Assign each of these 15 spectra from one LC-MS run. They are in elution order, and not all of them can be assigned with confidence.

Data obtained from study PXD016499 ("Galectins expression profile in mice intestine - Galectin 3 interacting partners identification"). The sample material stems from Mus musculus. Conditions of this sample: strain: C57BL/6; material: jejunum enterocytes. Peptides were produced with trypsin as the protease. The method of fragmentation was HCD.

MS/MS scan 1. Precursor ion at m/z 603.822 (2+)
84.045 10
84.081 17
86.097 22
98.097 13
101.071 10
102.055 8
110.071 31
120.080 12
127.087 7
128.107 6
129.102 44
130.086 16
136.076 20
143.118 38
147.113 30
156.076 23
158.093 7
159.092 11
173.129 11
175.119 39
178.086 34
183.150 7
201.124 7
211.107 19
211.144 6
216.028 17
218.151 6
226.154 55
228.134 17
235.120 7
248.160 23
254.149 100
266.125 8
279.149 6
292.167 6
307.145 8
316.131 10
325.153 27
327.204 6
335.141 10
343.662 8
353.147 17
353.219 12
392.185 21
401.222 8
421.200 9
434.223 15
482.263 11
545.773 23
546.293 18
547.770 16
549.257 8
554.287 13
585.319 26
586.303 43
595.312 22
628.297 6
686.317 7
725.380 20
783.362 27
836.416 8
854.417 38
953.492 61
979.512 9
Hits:
* [Delta:H(2)C(2)]-VQVEYKGETK	0.80
Observed mass: 1205.629 Da
What each peak is: 84.045 E-H2O immonium | 84.081 K-NH3 immonium | 98.097 a1 | 101.071 Q immonium | 102.055 E immonium | 129.102 y1-H2O | 130.086 y1-NH3 | 136.076 Y immonium | 147.113 y1 | 226.154 a2 | 248.160 y2 | 254.149 b2 | 353.219 b3 | 434.223 y4 | 482.263 b4 | 595.312 prec-NH3 2+ | 628.297 b5-NH3 | 725.380 y6 | 836.416 y7-H2O | 854.417 y7 | 953.492 y8

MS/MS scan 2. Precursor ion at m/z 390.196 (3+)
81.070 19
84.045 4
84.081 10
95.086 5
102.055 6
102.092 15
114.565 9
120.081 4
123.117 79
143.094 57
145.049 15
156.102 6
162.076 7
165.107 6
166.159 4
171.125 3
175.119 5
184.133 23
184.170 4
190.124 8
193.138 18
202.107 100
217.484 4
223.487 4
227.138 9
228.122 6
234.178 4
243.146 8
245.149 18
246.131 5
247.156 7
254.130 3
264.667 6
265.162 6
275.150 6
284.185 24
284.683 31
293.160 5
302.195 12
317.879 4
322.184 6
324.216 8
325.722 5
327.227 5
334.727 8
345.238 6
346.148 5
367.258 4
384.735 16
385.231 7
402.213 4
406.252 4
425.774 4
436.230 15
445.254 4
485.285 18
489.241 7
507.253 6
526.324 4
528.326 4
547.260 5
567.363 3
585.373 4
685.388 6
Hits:
* [Acetyl]-LHVDPENFR	0.35
Observed mass: 1167.566 Da
What each peak is: 84.045 E-H2O immonium | 102.055 E immonium | 120.081 F immonium | 156.102 b1 | 175.119 y1 | 254.130 b4 2+ | 265.162 a2 | 275.150 b2-H2O | 293.160 b2 | 322.184 y2 | 436.230 y3 | 489.241 b4-H2O | 507.253 b4 | 547.260 y4-H2O

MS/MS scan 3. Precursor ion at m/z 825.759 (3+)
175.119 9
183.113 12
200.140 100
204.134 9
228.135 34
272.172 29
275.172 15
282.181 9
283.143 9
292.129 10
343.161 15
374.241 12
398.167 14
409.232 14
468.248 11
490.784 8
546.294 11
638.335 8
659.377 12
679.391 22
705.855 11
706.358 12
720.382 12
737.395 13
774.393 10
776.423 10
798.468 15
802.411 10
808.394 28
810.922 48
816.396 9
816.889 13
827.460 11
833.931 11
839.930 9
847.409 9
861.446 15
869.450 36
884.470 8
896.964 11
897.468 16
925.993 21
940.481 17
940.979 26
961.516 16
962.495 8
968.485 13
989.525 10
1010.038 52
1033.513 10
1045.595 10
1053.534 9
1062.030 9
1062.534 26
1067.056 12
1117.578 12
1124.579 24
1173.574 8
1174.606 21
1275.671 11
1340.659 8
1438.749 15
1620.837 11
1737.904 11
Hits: none found
Observed mass: 2474.255 Da

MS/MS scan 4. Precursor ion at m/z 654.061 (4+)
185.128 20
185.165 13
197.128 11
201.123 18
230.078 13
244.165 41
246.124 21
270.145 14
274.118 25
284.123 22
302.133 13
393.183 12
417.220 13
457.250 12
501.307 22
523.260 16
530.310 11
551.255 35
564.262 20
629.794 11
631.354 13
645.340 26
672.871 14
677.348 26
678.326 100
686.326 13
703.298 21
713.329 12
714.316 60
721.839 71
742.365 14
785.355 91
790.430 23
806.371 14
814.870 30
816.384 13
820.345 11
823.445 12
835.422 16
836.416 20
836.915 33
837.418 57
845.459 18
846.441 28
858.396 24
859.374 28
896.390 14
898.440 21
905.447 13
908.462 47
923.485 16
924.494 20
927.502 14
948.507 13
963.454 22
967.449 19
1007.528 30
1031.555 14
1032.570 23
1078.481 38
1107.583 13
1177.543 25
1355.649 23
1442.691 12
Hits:
* AHDGGIYAISWSPDS[Formyl]THLLSASGDK	0.75
* AHDGGIYAISWSPDST[Formyl]HLLSASGDK	0.10
Too few site-determining ions to place the modification firmly.
Organism: Mus musculus
Observed mass: 2612.215 Da
What each peak is for the first candidate: 185.128 int. AI | 201.123 int. IS | 230.078 int. DGG | 274.118 y6-NH3 2+ | 302.133 y3-NH3 | 393.183 b8 2+ | 523.260 a6 | 551.255 b6 | 564.262 y6 | 629.794 b12 2+ | 677.348 y7 | 678.326 b13 2+ | 686.326 a7 | 713.329 y14-NH3 2+ | 714.316 b7 | 721.839 y14 2+ | 785.355 b8 | 790.430 y8 | 806.371 y15-NH3 2+ | 814.870 y15 2+ | 858.396 y16 2+ | 898.440 b9 | 967.449 b10-H2O | 1355.649 b13 | 1442.691 y14

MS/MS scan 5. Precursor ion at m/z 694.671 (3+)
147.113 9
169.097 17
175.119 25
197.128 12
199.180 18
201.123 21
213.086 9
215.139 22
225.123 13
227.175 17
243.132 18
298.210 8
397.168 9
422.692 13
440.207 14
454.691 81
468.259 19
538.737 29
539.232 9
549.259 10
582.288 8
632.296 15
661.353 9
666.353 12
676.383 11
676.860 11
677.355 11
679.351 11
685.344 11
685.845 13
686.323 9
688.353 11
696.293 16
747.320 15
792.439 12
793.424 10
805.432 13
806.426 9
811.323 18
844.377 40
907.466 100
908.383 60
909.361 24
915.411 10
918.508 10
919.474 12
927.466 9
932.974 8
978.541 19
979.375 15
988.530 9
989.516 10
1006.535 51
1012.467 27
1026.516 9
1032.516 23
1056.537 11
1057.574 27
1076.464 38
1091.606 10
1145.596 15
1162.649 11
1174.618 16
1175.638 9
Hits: not identified
Observed mass: 2080.991 Da

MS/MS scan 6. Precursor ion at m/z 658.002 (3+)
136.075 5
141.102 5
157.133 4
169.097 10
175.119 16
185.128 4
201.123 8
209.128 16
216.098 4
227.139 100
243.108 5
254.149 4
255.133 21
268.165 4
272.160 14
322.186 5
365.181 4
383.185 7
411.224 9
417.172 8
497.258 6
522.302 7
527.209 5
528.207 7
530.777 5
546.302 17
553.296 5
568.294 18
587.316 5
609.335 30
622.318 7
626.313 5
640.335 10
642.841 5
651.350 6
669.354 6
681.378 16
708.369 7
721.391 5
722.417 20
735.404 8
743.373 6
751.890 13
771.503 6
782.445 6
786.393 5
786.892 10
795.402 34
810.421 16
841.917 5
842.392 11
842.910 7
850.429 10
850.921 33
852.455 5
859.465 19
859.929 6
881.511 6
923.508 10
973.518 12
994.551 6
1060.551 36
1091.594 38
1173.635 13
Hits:
* [Delta:H(2)C(2)]-DLQSSNQLSNHISSLFR	0.85
Matched intensity: 58%
Backbone bonds with an ion: 14 of 16
Observed mass: 1970.984 Da
What each peak is: 175.119 y1 | 201.123 int. LS | 216.098 int. QS | 227.139 a2 | 243.108 int. NQ | 255.133 b2 | 322.186 y2 | 365.181 b3-H2O | 417.172 int. QSSN | 522.302 y4 | 530.777 y9 2+ | 587.316 y10 2+ | 609.335 y5 | 642.841 y11-NH3 2+ | 651.350 y11 2+ | 708.369 y12 2+ | 722.417 y6 | 743.373 y13-NH3 2+ | 751.890 y13 2+ | 786.393 y14-H2O 2+ | 786.892 y14-NH3 2+ | 795.402 y14 2+ | 850.429 y15-H2O 2+ | 850.921 y15-NH3 2+ | 859.465 y7 | 973.518 y8 | 1060.551 y9 | 1173.635 y10

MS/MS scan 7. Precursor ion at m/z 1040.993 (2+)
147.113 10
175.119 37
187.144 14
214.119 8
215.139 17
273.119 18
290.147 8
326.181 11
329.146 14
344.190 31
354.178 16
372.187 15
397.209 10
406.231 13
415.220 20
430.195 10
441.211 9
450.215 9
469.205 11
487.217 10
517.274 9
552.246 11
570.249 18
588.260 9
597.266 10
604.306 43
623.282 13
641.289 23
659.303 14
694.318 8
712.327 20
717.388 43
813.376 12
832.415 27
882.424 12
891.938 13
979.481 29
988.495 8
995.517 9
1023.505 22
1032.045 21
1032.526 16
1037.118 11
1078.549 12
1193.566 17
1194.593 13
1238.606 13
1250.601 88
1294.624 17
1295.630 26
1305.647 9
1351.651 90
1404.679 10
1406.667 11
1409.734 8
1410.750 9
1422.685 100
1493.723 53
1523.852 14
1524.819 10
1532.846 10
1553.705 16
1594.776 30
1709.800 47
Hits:
* GTGGVDTAATGS[Formyl]VFDISNLDR	0.90
Molecular formula: C86H137N25O35
Matched intensity: 66%
Backbone bonds with an ion: 15 of 20
Organism: Mus musculus
Observed mass: 2079.971 Da
What each peak is: 175.119 y1 | 214.119 int. GGV | 273.119 b4 | 290.147 y2 | 329.146 int. GGVD | 344.190 a5 | 354.178 b5-H2O | 372.187 b5 | 430.195 int. DISN | 469.205 b6-H2O | 487.217 b6 | 517.274 y4 | 570.249 b7-H2O | 588.260 b7 | 604.306 y5 | 641.289 b8-H2O | 659.303 b8 | 712.327 b9-H2O | 717.388 y6 | 813.376 b10-H2O | 832.415 y7 | 979.481 y8 | 1078.549 y9 | 1250.601 y11 | 1351.651 y12 | 1404.679 y13-H2O | 1422.685 y13 | 1493.723 y14 | 1594.776 y15 | 1709.800 y16

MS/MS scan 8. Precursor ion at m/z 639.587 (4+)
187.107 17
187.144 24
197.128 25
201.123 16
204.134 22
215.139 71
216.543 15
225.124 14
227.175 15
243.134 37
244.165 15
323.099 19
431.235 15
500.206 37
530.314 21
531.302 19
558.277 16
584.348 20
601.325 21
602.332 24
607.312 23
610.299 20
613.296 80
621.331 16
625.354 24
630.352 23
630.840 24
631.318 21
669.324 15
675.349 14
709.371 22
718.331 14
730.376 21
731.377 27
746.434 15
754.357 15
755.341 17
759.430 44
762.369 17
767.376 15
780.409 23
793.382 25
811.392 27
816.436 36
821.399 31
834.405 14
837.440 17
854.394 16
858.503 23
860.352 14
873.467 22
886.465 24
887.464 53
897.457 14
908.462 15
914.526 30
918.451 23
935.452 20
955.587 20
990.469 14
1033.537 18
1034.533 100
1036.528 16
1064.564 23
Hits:
* [Acetyl]-DRADLPTLGFTHFQPAQLTTVGK	0.35
Observed mass: 2554.319 Da
What each peak is: 187.107 y2-NH3 | 204.134 y2 | 500.206 b4 | 613.296 b5 | 746.434 y7 | 793.382 b7-H2O | 811.392 b7 | 816.436 y15 2+ | 821.399 b14 2+ | 914.526 y9

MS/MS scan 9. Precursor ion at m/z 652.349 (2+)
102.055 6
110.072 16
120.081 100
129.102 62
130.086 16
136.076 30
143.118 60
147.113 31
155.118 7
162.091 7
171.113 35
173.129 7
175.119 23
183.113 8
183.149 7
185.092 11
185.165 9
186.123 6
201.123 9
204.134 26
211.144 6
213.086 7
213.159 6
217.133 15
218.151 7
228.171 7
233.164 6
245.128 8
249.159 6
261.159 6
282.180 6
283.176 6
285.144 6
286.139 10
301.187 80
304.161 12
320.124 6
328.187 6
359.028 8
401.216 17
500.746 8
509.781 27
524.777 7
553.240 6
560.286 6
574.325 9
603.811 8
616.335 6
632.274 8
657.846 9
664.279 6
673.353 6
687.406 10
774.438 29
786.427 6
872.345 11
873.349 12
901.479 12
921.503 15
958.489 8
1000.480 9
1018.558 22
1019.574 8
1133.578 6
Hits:
* GIDPFSLD[Carbamidomethyl]ALAK	0.70
Observed mass: 1302.683 Da
What each peak is: 120.081 F immonium | 129.102 y1-H2O | 130.086 y1-NH3 | 143.118 a2 | 147.113 y1 | 171.113 b2 | 185.092 int. DP-CO | 201.123 y2-NH3 | 213.086 int. DP | 217.133 int. PF-CO | 218.151 y2 | 245.128 int. PF | 286.139 b3 | 509.781 y9 2+ | 574.325 y5 | 687.406 y6 | 774.438 y7 | 921.503 y8 | 1018.558 y9 | 1133.578 y10

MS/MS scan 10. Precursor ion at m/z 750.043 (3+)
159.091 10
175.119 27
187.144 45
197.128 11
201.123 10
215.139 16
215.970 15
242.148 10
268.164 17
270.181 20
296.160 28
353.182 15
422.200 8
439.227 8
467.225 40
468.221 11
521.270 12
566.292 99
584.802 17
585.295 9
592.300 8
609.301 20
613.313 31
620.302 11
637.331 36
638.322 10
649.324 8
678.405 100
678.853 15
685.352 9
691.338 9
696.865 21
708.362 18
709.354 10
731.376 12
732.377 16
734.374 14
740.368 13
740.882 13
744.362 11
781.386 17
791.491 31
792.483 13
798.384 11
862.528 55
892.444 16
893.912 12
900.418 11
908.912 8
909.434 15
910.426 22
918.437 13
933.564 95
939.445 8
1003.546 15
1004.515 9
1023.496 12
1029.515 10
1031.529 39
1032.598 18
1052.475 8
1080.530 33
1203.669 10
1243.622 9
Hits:
* [Formyl]-WRYPSLSLHGIEGAFSGSGAK	0.25
* WRYPS[Formyl]LSLHGIEGAFSGSGAK	0.10
Too few site-determining ions to place the modification firmly.
Observed mass: 2247.107 Da
What each peak is for the first candidate: 159.091 W immonium | 201.123 y2-NH3 | 584.802 b9 2+ | 609.301 y13 2+ | 613.313 b10 2+ | 709.354 y15 2+ | 734.374 b12 2+ | 744.362 prec-NH3 3+ | 781.386 y9 | 910.426 y10 | 918.437 b7 | 1023.496 y11 | 1031.529 b8 | 1080.530 y12

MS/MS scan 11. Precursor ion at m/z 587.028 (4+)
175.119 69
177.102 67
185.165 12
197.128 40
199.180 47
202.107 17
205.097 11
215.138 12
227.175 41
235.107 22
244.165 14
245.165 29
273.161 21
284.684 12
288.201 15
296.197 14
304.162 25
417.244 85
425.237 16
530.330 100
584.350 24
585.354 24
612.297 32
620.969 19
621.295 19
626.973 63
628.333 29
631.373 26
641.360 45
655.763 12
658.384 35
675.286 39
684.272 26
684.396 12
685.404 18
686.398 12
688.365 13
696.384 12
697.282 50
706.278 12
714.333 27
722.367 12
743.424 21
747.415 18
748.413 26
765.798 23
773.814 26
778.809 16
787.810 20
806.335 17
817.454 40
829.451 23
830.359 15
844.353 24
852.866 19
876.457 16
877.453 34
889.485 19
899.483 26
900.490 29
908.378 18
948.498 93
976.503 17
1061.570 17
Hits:
* GFFDPNTHENLTYLQLLER, carrying a calcium ion in place of two protons (+37.947 Da) at an undetermined site	0.90
Observed mass: 2344.083 Da
What each peak is: 175.119 y1 | 177.102 a2 | 205.097 b2 | 304.162 y2 | 417.244 y3 | 530.330 y4 | 641.360 y5-NH3 | 655.763 b11 2+ | 658.384 y5 | 696.384 y11 2+ | 697.282 b12-H2O 2+ | 706.278 b12 2+ | 714.333 y17 3+ | 778.809 b13-H2O 2+ | 787.810 b13 2+ | 844.353 b14 2+ | 908.378 b15 2+

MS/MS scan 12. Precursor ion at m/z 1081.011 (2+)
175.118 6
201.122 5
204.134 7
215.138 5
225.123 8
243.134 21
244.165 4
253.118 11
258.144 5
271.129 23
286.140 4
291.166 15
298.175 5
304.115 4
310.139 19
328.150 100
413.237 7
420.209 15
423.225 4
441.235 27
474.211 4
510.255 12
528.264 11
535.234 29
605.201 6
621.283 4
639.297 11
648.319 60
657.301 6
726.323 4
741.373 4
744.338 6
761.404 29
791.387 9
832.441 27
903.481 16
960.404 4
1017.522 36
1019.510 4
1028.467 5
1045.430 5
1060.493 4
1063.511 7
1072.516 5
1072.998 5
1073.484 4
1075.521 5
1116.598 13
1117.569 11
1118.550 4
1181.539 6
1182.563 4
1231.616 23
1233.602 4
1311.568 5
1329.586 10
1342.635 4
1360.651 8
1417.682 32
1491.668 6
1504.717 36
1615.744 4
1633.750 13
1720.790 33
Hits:
* [Acetyl]-DLGLSESGEDVNAAILDESGK	0.60
Observed mass: 2160.007 Da
What each peak is: 201.122 int. LS | 204.134 y2 | 243.134 a2 | 253.118 b2-H2O | 258.144 int. GLS | 271.129 b2 | 291.166 y3 | 304.115 int. SES | 310.139 b3-H2O | 328.150 b3 | 413.237 a4 | 420.209 y4 | 423.225 b4-H2O | 441.235 b4 | 510.255 b5-H2O | 528.264 b5 | 535.234 y5 | 639.297 b6-H2O | 648.319 y6 | 726.323 b7-H2O | 744.338 b7 | 761.404 y7 | 832.441 y8 | 903.481 y9 | 1017.522 y10 | 1045.430 b10 | 1116.598 y11 | 1231.616 y12 | 1311.568 b13-H2O | 1329.586 b13 | 1342.635 y13-H2O | 1360.651 y13 | 1417.682 y14 | 1504.717 y15 | 1615.744 y16-H2O | 1633.750 y16 | 1720.790 y17

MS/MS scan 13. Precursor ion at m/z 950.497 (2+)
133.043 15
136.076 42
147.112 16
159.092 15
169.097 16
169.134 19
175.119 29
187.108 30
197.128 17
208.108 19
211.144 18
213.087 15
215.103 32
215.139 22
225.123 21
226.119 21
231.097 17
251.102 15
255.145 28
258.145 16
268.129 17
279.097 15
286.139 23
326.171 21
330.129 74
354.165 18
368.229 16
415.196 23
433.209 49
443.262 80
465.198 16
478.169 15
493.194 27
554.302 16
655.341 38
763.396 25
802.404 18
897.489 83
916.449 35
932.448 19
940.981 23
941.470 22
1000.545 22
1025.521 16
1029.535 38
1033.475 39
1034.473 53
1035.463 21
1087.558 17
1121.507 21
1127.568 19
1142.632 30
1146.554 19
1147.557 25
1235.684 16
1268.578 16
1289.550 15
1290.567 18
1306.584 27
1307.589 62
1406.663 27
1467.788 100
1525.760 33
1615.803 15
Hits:
* DK[Acetyl]FPEVIINFPDPAQK	0.50
* [Acetyl]-DKFPEVIINFPDPAQK	0.40
Too few site-determining ions to place the modification firmly.
Organism: Mus musculus
Observed mass: 1898.979 Da
What each peak is for the first candidate: 147.112 y1 | 258.145 a2 | 268.129 b2-H2O | 286.139 b2 | 326.171 int. PEV | 415.196 b3-H2O | 433.209 b3 | 443.262 y4 | 655.341 y6 | 802.404 y7 | 916.449 y8 | 1029.535 y9 | 1142.632 y10 | 1467.788 y13

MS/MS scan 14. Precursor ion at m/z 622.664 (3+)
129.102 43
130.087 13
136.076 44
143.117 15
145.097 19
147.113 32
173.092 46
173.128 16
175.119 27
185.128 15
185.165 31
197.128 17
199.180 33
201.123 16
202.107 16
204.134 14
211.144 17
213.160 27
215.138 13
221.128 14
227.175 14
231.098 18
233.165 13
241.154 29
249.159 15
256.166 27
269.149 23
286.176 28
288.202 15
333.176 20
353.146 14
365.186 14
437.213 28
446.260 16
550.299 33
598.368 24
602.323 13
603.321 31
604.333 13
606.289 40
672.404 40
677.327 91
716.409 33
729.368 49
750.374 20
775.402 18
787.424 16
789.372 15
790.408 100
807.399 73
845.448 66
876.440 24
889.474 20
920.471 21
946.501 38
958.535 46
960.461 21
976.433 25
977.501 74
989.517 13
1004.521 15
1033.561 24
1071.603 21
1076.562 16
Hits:
* [Acetyl]-VSHALAEGLGVIAC[Carbamidomethyl]IGEK	0.40
Observed mass: 1864.970 Da
What each peak is: 129.102 y1-H2O | 130.087 y1-NH3 | 147.113 y1 | 201.123 a2 | 256.166 int. ALA | 333.176 y3 | 437.213 b4 | 446.260 y4 | 550.299 b5 | 603.321 b6-H2O | 606.289 y5 | 677.327 y6 | 750.374 b7 | 790.408 y7 | 807.399 b8 | 889.474 y8 | 920.471 b9 | 946.501 y9 | 977.501 b10 | 1076.562 b11

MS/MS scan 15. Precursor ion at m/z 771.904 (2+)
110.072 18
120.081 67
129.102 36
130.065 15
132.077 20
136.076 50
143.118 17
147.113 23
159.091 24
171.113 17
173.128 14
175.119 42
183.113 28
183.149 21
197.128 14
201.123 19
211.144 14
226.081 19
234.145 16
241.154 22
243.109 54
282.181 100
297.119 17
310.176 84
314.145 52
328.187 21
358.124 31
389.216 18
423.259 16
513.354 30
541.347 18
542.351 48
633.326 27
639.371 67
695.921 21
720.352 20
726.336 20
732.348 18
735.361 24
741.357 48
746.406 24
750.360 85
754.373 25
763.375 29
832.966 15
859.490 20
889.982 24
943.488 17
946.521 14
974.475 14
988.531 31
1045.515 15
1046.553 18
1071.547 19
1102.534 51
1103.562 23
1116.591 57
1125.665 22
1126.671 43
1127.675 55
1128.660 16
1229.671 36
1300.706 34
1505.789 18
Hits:
* NQALQELISELER	0.85
Molecular formula: C65H111N19O24
Matched intensity: 21%
Backbone bonds with an ion: 8 of 12
Observed mass: 1541.793 Da
What each peak is: 175.119 y1 | 226.081 b2-NH3 | 243.109 b2 | 297.119 b3-NH3 | 314.145 b3 | 633.326 y5 | 746.406 y6 | 859.490 y7 | 988.531 y8 | 1116.591 y9 | 1229.671 y10 | 1300.706 y11